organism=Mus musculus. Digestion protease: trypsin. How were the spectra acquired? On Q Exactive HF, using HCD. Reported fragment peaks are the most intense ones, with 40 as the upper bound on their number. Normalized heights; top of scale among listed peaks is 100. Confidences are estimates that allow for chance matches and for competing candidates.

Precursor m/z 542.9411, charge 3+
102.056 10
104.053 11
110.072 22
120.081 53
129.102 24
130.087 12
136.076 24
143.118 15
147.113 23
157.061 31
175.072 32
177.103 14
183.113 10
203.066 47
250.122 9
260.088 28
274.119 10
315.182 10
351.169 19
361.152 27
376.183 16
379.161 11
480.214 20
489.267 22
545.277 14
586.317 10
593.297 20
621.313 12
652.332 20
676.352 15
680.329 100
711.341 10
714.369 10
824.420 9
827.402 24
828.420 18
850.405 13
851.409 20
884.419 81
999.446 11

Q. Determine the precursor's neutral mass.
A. It comes to 1625.801 Da, via (m/z − 1.00728) × 3.

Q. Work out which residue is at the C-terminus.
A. K = lysine.

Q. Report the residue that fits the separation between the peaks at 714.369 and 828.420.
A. A residue mass of 114.043, that of asparagine (N), matches the observed gap of 114.051.

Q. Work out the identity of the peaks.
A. 147.113 = y1; 376.183 = y3; 489.267 = y4; 652.332 = y5; 586.317 = b5; 714.369 = b7; 828.420 = b8; 129.102 = y1-H2O; 130.087 = y1-NH3; 104.053 = immonium M; 120.081 = immonium F; 136.076 = immonium Y

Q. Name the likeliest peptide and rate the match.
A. MLRNAAGNFYINDK
Probability correct: 0.99
Likely co-fragmented peptide: SDGFSIETCK, charge 2, m/z 543.74; its peaks: 203.066 = b2; 250.122 = y2; 260.088 = b3; 351.169 = y3; 480.214 = y4; 593.297 = y5; 680.329 = y6; 827.402 = y7; 884.419 = y8; 999.446 = y9